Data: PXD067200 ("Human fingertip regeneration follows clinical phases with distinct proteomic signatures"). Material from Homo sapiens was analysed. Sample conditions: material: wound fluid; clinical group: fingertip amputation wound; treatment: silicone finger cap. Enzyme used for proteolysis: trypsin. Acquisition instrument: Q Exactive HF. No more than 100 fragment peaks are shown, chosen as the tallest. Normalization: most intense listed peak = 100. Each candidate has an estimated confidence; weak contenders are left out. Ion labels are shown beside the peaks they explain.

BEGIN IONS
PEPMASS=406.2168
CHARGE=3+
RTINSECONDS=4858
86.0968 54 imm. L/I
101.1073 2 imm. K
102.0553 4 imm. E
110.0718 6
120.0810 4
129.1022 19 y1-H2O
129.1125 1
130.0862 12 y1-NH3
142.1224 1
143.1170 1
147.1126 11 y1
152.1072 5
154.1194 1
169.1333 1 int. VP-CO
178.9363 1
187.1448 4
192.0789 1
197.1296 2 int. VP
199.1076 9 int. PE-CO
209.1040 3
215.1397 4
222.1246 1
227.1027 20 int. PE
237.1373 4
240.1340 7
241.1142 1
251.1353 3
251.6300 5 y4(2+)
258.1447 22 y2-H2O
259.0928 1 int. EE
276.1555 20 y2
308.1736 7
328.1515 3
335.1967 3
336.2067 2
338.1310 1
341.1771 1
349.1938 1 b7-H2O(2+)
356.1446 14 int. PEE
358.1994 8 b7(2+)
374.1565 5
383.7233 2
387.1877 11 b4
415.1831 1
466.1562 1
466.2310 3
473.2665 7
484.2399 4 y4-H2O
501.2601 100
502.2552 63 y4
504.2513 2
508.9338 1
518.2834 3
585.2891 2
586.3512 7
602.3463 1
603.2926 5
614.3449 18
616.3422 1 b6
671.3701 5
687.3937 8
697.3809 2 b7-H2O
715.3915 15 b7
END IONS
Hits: {"ISQ[Deamidated]GTKVPEEK": "55%"}
Precursor neutral mass: 1215.629 Da